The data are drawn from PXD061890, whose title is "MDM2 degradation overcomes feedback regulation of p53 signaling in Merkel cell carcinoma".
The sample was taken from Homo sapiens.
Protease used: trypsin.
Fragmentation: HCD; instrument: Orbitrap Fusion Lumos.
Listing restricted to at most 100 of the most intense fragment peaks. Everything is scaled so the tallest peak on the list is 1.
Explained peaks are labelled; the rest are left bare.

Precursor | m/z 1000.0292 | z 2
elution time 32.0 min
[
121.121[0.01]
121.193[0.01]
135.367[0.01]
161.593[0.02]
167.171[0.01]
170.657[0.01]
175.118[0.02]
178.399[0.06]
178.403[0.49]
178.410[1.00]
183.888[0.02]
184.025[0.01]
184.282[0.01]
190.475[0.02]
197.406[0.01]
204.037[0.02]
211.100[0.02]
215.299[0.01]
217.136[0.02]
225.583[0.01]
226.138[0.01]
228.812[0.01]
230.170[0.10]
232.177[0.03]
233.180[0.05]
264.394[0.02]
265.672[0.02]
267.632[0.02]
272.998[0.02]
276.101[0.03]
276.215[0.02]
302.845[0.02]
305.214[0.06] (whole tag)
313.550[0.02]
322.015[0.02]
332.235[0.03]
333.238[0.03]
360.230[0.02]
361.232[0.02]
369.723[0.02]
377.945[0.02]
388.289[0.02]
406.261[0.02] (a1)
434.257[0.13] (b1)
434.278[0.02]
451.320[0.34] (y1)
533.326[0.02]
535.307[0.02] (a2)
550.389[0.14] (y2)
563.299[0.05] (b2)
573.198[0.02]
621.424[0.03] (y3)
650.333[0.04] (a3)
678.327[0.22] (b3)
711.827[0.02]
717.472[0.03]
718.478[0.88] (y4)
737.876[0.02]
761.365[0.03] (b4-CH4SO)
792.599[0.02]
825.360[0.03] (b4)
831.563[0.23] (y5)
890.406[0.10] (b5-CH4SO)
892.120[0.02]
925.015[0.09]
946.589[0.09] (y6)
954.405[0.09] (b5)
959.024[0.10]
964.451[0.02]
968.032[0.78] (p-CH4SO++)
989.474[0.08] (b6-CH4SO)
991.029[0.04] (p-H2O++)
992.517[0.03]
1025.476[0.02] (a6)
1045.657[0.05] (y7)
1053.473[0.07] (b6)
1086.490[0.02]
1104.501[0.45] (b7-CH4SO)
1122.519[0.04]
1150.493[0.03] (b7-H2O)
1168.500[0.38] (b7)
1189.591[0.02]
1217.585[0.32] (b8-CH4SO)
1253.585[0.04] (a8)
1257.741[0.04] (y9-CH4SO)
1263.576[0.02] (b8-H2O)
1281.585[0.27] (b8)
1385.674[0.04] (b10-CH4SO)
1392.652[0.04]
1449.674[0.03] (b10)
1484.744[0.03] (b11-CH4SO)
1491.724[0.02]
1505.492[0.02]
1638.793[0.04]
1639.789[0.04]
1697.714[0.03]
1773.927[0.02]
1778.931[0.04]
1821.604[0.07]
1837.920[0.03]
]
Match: [+304.2071]-EEDM[+15.9949]EVDIPAVK[+304.2071]
P(correct): 99%
Mods: a TMTpro tag on the N-terminus, oxidation on M4 and a TMTpro tag on K12
Chemical formula: C74[13C]14H145N15[15N]4O30S
Monoisotopic mass: 1998.0477 Da
Mass error: -1.9 ppm
Cleavages seen: 11 of 11
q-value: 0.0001
Organism: Homo sapiens
Residues the ladder does not order: none